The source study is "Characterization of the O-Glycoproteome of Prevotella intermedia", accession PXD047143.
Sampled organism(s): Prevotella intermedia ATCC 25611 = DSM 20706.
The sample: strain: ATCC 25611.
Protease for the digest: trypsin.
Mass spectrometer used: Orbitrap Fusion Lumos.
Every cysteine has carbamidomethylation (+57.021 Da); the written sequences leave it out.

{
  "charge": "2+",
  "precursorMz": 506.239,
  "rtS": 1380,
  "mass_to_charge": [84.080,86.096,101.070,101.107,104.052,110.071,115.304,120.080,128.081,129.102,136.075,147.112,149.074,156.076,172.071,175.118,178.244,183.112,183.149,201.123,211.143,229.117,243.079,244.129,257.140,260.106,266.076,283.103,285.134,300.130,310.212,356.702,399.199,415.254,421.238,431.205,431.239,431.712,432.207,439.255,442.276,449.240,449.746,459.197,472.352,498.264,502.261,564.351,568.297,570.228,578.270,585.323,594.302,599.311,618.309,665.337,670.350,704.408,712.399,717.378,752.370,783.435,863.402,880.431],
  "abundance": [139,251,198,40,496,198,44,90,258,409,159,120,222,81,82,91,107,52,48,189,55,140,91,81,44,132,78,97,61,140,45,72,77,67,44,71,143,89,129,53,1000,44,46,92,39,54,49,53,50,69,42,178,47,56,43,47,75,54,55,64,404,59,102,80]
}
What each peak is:
mz,ion
84.080,imm(K-NH3)
101.070,imm(Q)
101.107,imm(K)
104.052,imm(M)
110.071,imm(H)
120.080,imm(F)
129.102,y1-H2O
136.075,imm(Y)
147.112,y1
243.079,b2-NH3
260.106,b2
431.239,y3
431.712,y7-H2O^2
432.207,y7-NH3^2
459.197,internal-SAYH
594.302,y4
665.337,y5
752.370,y6
863.402,y7-NH3
880.431,y7
Leading candidate: MQSAYHFK - near certain, 99%
PTMs: none | Chemical formula: C46H66N12O12S | Share of listed intensity explained: 41% | Backbone bonds with an ion: 6 of 7 | Precursor neutral mass: 1010.463 Da